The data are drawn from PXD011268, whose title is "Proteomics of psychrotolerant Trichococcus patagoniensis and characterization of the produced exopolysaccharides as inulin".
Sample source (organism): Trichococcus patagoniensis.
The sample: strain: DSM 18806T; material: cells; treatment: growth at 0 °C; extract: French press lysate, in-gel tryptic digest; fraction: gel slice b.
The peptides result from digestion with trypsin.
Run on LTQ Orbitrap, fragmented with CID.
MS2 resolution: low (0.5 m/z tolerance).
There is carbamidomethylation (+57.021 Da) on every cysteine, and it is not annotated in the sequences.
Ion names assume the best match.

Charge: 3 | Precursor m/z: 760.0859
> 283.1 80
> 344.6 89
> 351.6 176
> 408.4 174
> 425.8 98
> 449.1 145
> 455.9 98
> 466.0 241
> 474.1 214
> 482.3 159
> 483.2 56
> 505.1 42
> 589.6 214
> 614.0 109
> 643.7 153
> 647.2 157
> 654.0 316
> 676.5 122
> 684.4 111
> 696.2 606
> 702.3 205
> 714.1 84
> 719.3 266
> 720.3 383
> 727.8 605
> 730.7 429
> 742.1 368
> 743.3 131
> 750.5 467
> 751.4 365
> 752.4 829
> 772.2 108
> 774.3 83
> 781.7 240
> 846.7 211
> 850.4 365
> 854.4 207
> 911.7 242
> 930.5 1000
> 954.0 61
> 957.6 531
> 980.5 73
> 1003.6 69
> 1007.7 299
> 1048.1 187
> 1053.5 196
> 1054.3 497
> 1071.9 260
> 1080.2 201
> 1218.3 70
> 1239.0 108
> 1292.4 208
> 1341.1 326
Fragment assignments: none
Likeliest peptide: no reliable match
Measured neutral mass: 2277.236 Da